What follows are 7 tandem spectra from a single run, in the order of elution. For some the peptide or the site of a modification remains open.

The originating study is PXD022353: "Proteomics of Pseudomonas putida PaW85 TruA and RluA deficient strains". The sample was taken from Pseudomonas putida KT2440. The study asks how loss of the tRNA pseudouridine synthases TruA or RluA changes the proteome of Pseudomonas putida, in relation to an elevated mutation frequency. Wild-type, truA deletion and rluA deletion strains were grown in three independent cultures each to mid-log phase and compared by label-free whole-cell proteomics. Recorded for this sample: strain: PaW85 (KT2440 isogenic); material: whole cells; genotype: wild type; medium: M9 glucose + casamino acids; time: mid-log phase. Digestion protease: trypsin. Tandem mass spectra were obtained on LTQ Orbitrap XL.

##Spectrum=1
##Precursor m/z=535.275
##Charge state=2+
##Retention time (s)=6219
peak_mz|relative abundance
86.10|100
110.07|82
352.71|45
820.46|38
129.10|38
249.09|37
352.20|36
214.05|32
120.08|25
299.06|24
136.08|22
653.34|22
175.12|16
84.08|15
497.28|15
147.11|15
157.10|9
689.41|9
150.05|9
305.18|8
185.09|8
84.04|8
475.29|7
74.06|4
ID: TM(ox)MTLGLTGK as its M+1 isotope
Certainty: high, 99%
Ions assigned: y1 at 147.11, y3 at 305.18, y5 at 475.29, y7 at 689.41, y8 at 820.46, b2 at 249.09, y1-H2O at 129.10, b2-CH4SO at 185.09, a1 at 74.06, imm(K-NH3) at 84.08, imm(L/I) at 86.10

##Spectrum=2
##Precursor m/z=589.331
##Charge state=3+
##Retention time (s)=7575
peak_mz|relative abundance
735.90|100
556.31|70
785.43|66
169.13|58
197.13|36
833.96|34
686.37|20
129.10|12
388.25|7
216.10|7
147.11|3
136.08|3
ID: VPVVVRLEGNN(deam)AELGAK
Certainty: low, 40%
Next best: VPVVVRLEGN(deam)NAELGAK (low, 40%)
Ions assigned for the leading candidate: y1 at 147.11, y4 at 388.25, y13^2 at 686.37, y14^2 at 735.90, y15^2 at 785.43, y16^2 at 833.96, y16^3 at 556.31, b2 at 197.13, y1-H2O at 129.10, a2 at 169.13

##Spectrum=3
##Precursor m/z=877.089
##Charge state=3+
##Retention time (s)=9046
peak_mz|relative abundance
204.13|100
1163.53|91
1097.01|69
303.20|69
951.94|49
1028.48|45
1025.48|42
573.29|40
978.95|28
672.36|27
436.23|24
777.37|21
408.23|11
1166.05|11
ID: GIQHHVTMPSRDALDEDFFEVGK as its M+1 isotope
Certainty: very low, 35%
Next best: GIQHHVTMPSRDALEDDFFEVGK as its M+1 isotope (very low, 35%); GIQHHVTM(ox)PARDALDEDFFEVGK as its M+1 isotope (very low, 20%)
Ions assigned for the leading candidate: y2 at 204.13, y3 at 303.20, y17^2 at 978.95, y18^2 at 1028.48, y19^2 at 1097.01, y20^3 at 777.37, b4 at 436.23, b5 at 573.29, b6 at 672.36, b17^2 at 951.94, b18^2 at 1025.48, b20^2 at 1163.53, a4 at 408.23

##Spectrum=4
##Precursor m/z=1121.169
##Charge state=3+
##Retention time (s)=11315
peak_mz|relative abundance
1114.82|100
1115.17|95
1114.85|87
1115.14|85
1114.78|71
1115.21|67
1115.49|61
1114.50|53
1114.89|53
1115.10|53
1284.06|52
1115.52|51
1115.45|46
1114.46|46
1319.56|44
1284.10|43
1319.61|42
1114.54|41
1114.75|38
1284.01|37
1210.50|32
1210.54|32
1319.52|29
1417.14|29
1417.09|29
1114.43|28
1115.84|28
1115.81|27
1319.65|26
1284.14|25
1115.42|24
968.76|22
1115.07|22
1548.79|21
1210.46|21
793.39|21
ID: ELVDAGHAFYC(cam)FC(cam)TAEELEQMRAEQQAR as its M+2 isotope
Certainty: low, 60%
Ions assigned: y19^2 at 1210.54, y20^2 at 1284.06, y21^2 at 1319.56, b8 at 793.39, prec-H2O^3 at 1114.50, prec-NH3^3 at 1114.82

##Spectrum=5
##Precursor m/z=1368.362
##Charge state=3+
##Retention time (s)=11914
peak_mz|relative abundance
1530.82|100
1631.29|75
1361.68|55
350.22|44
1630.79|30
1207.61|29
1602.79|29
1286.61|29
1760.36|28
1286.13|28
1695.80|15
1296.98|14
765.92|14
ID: VLHSFKEGPGTLITIDEEESMEQPIISGIAFNRDEAK as its M+2 isotope
Certainty: low, 45%
Next best: VLHSFKEGPGTLITIDEEESMEQ(deam)PIISGIAFNRDEAK as its M+1 isotope (very low, 15%)
Ions assigned for the leading candidate: y11 at 1207.61, y14 at 1530.82, y14^2 at 765.92, y30^2 at 1630.79, y35^3 at 1296.98, b3 at 350.22, b23^2 at 1286.13, b30-H2O^2 at 1602.79, prec-H2O^3 at 1361.68, y30^2 iso1 at 1631.29

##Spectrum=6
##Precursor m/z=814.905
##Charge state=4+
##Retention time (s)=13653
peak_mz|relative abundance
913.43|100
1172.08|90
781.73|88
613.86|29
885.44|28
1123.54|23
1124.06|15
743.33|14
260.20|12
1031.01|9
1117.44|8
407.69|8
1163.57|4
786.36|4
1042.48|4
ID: DTRPDSAAVPGQDDNLFDDWRLPLTAELK as its M+1 isotope
Certainty: fairly high, 90%
Ions assigned: y2 at 260.20, y10^2 at 613.86, y17^2 at 1031.01, y19^2 at 1123.54, y20^2 at 1172.08, y20^3 at 781.73, b7 at 743.33, b8^2 at 407.69, b9 at 913.43, y20-NH3^2 at 1163.57, a9 at 885.44

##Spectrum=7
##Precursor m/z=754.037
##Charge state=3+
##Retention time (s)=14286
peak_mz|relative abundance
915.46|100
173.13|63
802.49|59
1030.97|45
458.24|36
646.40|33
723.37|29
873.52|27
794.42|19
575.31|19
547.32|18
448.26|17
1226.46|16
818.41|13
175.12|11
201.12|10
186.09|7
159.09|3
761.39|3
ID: AVNEMDLLSEELPGWGLTER as its M+1 isotope
Certainty: fairly high, 90%
Ions assigned: y1 at 175.12, y5 at 575.31, y6 at 761.39, y7 at 818.41, y8 at 915.46, y8^2 at 458.24, imm(W) at 159.09